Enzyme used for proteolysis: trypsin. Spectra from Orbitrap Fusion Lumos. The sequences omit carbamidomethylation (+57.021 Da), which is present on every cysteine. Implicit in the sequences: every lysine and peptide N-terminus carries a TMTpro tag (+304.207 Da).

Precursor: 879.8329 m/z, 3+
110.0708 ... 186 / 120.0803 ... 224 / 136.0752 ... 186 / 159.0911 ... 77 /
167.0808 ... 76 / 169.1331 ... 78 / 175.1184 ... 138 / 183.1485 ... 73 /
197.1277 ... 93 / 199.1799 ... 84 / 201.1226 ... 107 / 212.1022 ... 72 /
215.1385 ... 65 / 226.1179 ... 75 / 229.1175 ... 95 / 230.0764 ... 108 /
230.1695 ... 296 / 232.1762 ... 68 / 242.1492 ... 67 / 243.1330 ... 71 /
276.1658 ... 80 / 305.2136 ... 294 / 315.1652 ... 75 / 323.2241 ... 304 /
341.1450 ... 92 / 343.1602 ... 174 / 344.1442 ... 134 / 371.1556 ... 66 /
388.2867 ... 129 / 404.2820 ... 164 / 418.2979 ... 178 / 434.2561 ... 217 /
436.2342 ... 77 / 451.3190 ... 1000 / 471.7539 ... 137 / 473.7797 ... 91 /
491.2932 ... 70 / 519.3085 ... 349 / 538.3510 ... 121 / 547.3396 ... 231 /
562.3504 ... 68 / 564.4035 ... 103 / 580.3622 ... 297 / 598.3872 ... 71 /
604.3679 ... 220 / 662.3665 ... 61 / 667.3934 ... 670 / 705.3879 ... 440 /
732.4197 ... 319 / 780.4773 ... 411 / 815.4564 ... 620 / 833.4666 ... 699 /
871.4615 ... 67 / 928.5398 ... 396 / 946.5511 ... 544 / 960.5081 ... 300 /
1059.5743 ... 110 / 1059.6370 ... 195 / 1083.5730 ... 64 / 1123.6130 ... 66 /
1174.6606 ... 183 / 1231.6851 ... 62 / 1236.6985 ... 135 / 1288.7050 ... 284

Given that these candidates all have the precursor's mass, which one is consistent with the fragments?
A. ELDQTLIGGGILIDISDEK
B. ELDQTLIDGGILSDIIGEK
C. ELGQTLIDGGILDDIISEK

The answer is ELGQTLIDGGILDDIISEK, option C.

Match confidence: 99%
Assigned peaks:
- y1, 451.3190
- b5, 833.4666
- y3, 667.3934
- b5-18, 815.4564
- b6, 946.5511
- y4, 780.4773
- b6-18, 928.5398
- b4, 732.4197
- y2, 580.3622
- intact tag, 305.2136
- b10, 1288.7050
- b2, 547.3396
- b1, 434.2561
- b7, 1059.6370
- b8, 1174.6606
- int IDGG, 343.1602
- y8, 1236.6985
- int LDD, 344.1442
- int DGG, 230.0764
- int IS, 201.1226
- int ID, 229.1175
- int TL-18, 197.1277
- y2-18, 562.3504
- y7, 1123.6130
- int TL, 215.1385
- b9, 1231.6851